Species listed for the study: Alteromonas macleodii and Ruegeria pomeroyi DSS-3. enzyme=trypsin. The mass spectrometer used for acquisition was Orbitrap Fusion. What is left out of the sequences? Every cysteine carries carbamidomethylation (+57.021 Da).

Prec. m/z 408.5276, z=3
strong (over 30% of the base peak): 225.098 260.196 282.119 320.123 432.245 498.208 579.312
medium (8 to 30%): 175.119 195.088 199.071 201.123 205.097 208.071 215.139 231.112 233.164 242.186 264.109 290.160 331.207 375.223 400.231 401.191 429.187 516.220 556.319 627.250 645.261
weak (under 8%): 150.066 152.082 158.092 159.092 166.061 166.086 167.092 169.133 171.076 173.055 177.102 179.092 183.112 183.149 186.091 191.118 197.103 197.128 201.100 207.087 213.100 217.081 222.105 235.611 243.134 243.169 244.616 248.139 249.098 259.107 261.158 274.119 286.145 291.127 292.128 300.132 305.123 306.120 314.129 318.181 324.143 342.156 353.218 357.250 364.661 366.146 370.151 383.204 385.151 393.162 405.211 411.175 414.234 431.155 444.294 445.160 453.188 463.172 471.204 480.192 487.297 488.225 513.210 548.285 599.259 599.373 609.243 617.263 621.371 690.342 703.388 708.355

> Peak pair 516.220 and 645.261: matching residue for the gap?
The gap equals 129.041 and corresponds to glutamate (E), which has a residue mass of 129.043.

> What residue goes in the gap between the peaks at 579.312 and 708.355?
A difference of 129.043 is observed; it matches glutamate (E), residue mass 129.043.

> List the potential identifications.
- SHGFSEFGDLK (confidence 99%)

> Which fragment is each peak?
167.09 (int HG-CO); 173.06 (int GD); 177.10 (int GF-CO); 195.09 (int HG); 197.10 (a2); 199.07 (int SE-H2O); 205.10 (int GF); 207.09 (b2-H2O); 217.08 (int SE); 225.10 (b2); 242.19 (y2-H2O); 243.17 (y2-NH3); 260.20 (y2); 264.11 (b3-H2O); 274.12 (int GFS-H2O); 282.12 (b3); 290.16 (y5^2); 292.13 (int GFS); 314.13 (b6-H2O^2); 320.12 (int FGD); 342.16 (int HGF); 375.22 (y3); 401.19 (a4); 411.18 (b4-H2O); 414.23 (y4-H2O); 429.19 (b4); 432.25 (y4); 488.23 (a5); 498.21 (b5-H2O); 516.22 (b5); 579.31 (y5); 617.26 (a6); 627.25 (b6-H2O); 645.26 (b6); 690.34 (y6-H2O); 708.36 (y6)

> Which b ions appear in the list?
b2, b3, b4, b5 and b6.